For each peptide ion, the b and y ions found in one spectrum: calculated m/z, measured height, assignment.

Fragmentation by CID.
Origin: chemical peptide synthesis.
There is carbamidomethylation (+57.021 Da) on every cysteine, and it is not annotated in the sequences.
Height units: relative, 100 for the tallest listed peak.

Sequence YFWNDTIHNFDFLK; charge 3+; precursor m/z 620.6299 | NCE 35
311.139 8 b2
407.265 2 y3
460.735 2 y7^2
517.277 1 y8^2
567.801 4 y9^2
611.261 3 b4
682.336 11 y11^2
726.288 1 b5
727.312 2 b11^2
775.375 100 y12^2
783.404 1 y6
848.910 11 y13^2
920.462 1 y7

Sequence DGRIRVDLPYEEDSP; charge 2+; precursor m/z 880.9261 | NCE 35
593.322 2 b10^2
598.342 2 b5
657.844 9 b11^2
697.410 5 b6
722.365 31 b12^2
779.878 100 b13^2
794.902 10 y13^2
812.437 23 b7
823.394 70 b14^2
836.331 6 y7
925.521 5 b8
949.415 22 y8

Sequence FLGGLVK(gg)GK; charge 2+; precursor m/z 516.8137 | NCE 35
204.134 5 y2
261.160 22 b2
318.181 4 b3
375.203 4 b4
386.737 7 y7^2
443.279 9 y8^2
446.272 18 y3
488.287 17 b5
545.341 31 y4
587.355 9 b6
658.425 5 y5
715.446 8 y6
772.468 100 y7
829.493 9 b7
885.552 2 y8
886.515 2 b8

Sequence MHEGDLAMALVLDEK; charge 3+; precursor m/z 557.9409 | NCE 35
199.578 9 b3^2
228.089 4 b4^2
269.107 2 b2
276.155 7 y2
285.602 2 b5^2
302.171 2 y5^2
358.713 8 y6^2
377.663 6 b7^2
391.182 69 y3
394.232 11 y7^2
398.149 2 b3
443.183 23 b8^2
455.171 1 b4
459.752 19 y8^2
478.702 41 b9^2
495.270 1 y9^2
504.266 55 y4
535.244 78 b10^2
551.812 3 y10^2
584.778 75 b11^2
603.335 67 y5
641.320 100 b12^2
683.282 4 b6
698.834 15 b13^2
716.419 36 y6
754.319 21 b7
763.355 8 b14^2
787.456 22 y7
885.359 8 b8
918.496 5 y8
956.396 10 b9
1069.480 3 b10
1168.549 2 b11

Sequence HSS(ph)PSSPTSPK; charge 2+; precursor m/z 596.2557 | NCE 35
225.098 8 b2
244.166 20 y2
265.153 1 y5^2
331.198 16 y3
332.110 4 b6^2
352.185 1 y7^2
380.637 9 b7^2
392.097 3 b3
431.161 1 b8^2
432.245 5 y4
474.677 100 b9^2
484.210 7 y9^2
489.149 2 b4
523.203 12 b10^2
527.726 3 y10^2
529.298 65 y5
576.181 6 b5
616.330 5 y6
663.213 1 b6
703.362 2 y7
760.266 2 b7
800.415 5 y8
861.314 3 b8
948.346 35 b9
967.413 9 y9
1045.399 5 b10
1054.445 5 y10